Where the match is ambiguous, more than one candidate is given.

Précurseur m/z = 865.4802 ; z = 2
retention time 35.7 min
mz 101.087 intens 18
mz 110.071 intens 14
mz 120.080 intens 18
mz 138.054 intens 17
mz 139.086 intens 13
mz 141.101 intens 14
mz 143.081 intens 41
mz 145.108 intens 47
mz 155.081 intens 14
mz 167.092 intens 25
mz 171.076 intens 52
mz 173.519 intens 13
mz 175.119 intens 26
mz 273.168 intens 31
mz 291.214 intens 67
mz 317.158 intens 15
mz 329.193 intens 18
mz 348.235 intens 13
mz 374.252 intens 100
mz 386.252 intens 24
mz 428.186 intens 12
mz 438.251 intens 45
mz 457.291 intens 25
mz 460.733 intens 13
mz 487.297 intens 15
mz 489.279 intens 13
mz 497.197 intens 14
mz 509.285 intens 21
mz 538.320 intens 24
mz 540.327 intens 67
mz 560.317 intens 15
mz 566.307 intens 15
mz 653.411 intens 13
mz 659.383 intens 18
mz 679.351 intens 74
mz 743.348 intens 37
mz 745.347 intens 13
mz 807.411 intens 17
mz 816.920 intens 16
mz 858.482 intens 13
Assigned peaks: 110.07 imm. H, 145.11 tag ion, 273.17 b1, 291.21 y1, 374.25 y2-CH4SO, 386.25 b2, 438.25 y2, 457.29 b3, 489.28 y3-CH4SO, 540.33 b4-H2O, 560.32 y4-CH4SO, 653.41 b5-H2O, 659.38 y5-CH4SO, 858.48 y7-CH4SO
Matches: {"(+144.10)-QIATLHAQVADM(+15.99)K(+144.10)": "90%"}
Theoretical neutral mass: 1728.9436 Da | Mass error: +1.3 ppm | Bonds covered: 5 of 12 | Taxon: Homo sapiens

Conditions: The material is from Homo sapiens. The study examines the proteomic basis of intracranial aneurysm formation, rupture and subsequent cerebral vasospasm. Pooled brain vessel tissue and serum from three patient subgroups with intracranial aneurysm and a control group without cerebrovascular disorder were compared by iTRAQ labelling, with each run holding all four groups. The sample: material: brain vessel tissue; groups in itraq mix: control and three intracranial aneurysm subgroups (pooled). Digested with trypsin. MS instrument: LTQ Orbitrap | fragmentation: HCD.